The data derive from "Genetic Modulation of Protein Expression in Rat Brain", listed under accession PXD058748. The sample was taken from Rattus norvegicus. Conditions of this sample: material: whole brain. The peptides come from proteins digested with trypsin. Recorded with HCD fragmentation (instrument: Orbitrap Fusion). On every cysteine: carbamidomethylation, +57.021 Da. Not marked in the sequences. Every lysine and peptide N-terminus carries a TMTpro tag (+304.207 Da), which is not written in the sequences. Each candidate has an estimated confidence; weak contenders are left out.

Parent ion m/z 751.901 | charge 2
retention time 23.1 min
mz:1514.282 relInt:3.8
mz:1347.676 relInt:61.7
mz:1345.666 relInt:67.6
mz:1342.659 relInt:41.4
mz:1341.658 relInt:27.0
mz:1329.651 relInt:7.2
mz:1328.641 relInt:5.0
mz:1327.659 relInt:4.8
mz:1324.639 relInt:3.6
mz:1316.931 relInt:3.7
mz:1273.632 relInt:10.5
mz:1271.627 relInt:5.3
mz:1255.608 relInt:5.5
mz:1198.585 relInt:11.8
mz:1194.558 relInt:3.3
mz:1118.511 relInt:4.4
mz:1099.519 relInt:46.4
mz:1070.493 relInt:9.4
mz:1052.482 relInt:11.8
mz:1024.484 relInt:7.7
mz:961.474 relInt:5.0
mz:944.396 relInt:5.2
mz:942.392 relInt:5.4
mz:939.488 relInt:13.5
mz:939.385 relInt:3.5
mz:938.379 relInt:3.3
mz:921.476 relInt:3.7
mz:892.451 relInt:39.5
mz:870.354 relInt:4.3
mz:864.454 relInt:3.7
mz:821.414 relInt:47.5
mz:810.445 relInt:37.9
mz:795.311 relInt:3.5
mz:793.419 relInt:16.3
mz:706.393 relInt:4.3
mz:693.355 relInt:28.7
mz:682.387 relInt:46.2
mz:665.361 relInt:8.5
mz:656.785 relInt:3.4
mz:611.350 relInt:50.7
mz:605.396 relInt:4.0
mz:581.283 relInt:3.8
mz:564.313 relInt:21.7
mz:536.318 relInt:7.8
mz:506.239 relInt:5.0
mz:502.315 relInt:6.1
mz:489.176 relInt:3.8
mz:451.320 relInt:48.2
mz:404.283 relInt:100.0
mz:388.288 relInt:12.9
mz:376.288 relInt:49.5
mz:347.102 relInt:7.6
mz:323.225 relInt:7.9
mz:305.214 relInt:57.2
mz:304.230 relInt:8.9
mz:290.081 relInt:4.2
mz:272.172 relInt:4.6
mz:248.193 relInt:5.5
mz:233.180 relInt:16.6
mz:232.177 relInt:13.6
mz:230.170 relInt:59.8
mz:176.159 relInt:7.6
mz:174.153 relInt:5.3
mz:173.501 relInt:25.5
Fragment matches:
404.283 b1+
305.214 whole tag
611.350 y2+
376.288 a1+
451.320 y1+
821.414 b5+
1099.519 y7+
682.387 y3+
892.451 b6+
810.445 y5+
693.355 b3+
564.313 b2+
793.419 y5-NH3+
939.488 y6+
1052.482 b7+
665.361 a3+
536.318 a2+
1024.484 a7+
347.102 internal CEG
290.081 internal CE
921.476 y6-H2O+
864.454 a6+
Best candidate: VCEGAACK
Certainty: very high
Theoretical neutral mass: 1501.7878 Da